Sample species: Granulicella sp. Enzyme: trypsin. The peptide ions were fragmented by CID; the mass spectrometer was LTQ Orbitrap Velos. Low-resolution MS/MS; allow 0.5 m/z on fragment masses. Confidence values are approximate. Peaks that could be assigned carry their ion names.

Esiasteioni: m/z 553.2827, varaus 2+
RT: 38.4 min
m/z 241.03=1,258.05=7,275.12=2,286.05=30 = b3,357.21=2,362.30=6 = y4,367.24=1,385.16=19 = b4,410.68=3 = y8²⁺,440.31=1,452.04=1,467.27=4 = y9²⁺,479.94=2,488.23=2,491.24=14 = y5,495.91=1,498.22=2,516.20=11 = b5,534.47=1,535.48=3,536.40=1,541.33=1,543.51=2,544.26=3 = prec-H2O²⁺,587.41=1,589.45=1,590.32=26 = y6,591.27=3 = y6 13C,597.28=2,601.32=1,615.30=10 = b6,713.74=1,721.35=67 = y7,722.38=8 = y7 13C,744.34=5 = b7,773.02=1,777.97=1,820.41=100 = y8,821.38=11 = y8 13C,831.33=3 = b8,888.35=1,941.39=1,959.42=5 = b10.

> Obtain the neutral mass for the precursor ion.
It comes to 1104.551 Da, via (m/z − 1.00728) × 2.

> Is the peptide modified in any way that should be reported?
Modifications to report: none.

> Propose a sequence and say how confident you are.
DGIVMVESGAK, 99%